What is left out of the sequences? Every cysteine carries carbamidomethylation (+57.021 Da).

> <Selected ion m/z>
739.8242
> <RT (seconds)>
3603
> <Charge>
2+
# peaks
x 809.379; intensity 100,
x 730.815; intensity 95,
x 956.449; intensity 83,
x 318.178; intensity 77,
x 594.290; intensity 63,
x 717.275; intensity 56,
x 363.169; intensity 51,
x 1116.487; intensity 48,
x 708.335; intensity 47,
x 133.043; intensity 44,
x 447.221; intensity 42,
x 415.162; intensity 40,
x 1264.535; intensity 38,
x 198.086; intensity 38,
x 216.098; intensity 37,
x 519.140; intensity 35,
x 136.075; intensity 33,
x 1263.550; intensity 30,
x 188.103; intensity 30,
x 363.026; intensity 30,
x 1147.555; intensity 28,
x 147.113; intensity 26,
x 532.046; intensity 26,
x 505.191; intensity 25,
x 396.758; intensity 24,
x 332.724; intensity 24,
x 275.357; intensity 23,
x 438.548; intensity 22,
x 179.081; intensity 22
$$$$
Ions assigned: 147.11 [y1 +K], 318.18 [y3 +NG], 447.22 [y4 +E], 594.29 [y5 +F], 708.34 [y6 +N], 809.38 [y7 +T], 956.45 [y8 +F], 1116.49 [y9 +C], 1263.55 [y10 +F], 216.10 [b2 +QS], 363.17 [b3 +F], 198.09 [b2-18], 505.19 [b4-18], 188.10 [a2], 730.82 [parent-18^2], 133.04 [imm C(cam)]
Candidates, best first:
#1 QSFCFTNFENGK, near certain
PTMs: only the fixed ones
Chemical formula: C65H91N17O21S
Monoisotopic mass: 1477.6296 Da
Error: +2.9 ppm
Matched intensity: 68%
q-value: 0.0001
Observed mass: 1477.634 Da
Order taken from the database: Q1-S2, N10-G11

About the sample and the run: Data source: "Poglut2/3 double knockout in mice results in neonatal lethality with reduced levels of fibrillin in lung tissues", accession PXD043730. Derived from Mus musculus. Enzyme: trypsin. The peptide ions were fragmented by HCD; the mass spectrometer was Q Exactive.